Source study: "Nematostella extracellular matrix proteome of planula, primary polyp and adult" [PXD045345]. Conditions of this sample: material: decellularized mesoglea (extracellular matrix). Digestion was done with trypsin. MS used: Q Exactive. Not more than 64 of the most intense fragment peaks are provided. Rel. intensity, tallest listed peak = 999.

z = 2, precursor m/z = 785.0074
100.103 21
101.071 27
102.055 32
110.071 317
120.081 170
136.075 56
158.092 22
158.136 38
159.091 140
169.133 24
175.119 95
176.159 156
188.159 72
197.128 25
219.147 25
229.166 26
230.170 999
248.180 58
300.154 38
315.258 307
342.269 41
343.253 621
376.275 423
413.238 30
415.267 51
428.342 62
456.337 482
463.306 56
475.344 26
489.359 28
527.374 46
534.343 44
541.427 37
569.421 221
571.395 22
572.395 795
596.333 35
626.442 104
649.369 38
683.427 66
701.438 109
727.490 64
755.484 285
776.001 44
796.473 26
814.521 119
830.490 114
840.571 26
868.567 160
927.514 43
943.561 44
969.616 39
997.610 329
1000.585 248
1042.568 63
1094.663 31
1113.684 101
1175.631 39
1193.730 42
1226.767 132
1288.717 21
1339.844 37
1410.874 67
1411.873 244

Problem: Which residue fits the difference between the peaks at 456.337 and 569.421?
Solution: Measured gap 113.084 versus residue mass 113.084: a match to leucine or isoleucine (L/I).

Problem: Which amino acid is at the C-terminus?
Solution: K (lysine).

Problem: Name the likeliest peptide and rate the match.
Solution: [+229.1629]-ILLGELEPVK[+229.1629]
Certainty: secure
Also possible: none

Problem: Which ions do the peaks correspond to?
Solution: tag ion 230.170; y3 572.395; b1 343.253; b2 456.337; y1 376.275; b7 997.610; a1 315.258; b5 755.484; y7 1000.585; b3 569.421; b6 868.567; y5 814.521; y4 701.438; b4 626.442; y4-H2O 683.427; a5 727.490; a2 428.342; precursor-H2O++ 776.001; y6 943.561; b9 1193.730; a7 969.616; int. LGE 300.154; a3 541.427; imm(E) 102.055; b8 1094.663; int. LLGE 413.238; a6 840.571; y2 475.344; int. PV 197.128; int. PV-CO 169.133

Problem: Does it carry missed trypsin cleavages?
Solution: No site was missed.